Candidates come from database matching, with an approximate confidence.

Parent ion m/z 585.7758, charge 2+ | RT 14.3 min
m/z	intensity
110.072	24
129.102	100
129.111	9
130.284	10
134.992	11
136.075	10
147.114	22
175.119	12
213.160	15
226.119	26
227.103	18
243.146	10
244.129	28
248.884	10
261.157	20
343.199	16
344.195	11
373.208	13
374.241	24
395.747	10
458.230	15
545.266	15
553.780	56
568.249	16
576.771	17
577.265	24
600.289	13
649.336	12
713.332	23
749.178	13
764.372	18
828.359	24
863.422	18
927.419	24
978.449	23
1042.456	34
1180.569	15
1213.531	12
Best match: KDVDSAYMNK (70%); KDVDAAYM(ox)NK (15%); something else (15%)
More than one sequence is compatible with the scan.
Peak identities (first sequence):
147.114  y1
261.157  y2
713.332  y6
828.359  y7
1042.456  y9
244.129  b2
343.199  b3
458.230  b4
129.102  y1-H2O
243.146  y2-H2O
226.119  b2-H2O
227.103  b2-NH3
576.771  parent-H2O^2
577.265  parent-NH3^2
136.075  Imm-Y

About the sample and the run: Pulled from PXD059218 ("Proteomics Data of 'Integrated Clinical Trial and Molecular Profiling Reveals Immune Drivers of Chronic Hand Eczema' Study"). Sampled organism(s): Homo sapiens. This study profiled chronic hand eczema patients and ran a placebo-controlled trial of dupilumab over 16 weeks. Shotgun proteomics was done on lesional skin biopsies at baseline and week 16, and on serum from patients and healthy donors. Conditions of this sample: material: skin. Proteins were proteolysed with trypsin. MS/MS on Orbitrap Exploris 480, fragmentation by HCD.